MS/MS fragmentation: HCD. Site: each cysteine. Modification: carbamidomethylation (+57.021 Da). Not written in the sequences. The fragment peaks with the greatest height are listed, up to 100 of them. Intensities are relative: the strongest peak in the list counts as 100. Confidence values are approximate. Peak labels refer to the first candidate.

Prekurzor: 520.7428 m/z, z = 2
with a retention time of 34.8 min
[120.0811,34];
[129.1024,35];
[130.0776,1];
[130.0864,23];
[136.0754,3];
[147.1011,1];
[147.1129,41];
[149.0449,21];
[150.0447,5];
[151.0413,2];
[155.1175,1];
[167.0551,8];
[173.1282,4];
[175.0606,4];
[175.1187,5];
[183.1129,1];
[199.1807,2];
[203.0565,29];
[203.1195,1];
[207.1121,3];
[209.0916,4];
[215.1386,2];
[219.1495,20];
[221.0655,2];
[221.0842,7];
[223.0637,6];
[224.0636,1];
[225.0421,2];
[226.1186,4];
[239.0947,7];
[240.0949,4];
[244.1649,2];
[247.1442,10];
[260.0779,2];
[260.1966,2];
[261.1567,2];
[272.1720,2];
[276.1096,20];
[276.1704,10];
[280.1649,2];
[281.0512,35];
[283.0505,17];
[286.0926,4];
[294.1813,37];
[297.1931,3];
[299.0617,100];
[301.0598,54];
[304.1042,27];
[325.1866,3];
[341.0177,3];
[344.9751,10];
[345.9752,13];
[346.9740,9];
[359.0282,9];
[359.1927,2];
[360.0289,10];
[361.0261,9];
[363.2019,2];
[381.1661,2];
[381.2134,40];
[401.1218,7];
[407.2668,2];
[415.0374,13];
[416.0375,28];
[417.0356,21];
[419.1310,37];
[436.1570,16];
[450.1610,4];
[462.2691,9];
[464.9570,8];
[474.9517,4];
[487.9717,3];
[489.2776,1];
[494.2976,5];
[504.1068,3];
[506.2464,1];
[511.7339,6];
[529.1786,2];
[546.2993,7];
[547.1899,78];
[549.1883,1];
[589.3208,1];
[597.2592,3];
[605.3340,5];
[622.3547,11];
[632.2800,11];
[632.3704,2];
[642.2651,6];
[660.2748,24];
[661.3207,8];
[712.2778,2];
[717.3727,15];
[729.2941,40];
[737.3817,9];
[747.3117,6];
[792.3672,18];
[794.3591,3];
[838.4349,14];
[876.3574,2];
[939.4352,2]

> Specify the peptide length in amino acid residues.
It contains 8 residues.

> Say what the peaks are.
  147.1129 y1 +K
  294.1813 y2 +F
  381.2134 y3 +S
  494.2976 y4 +I
  622.3547 y5 +Q
  737.3817 y6 +D
  838.4349 y7 +T
  419.1310 b3 +(+42.01)-CTD
  547.1899 b4 +Q
  660.2748 b5 +I
  129.1024 y1-H2O
  130.0864 y1-NH3
  276.1704 y2-H2O
  363.2019 y3-H2O
  605.3340 y5-NH3
  529.1786 b4-H2O
  642.2651 b5-H2O
  729.2941 b6-H2O
  876.3574 b7-H2O
  511.7339 prec-H2O^2
  120.0811 F immonium

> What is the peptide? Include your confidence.
(+42.01)-CTDQISFK (very likely, 90%)

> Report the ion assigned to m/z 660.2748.
The peak at m/z 660.2748 is b5: the first 5 residues (CTDQI), charge 1+.

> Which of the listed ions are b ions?
b3, b4 and b5.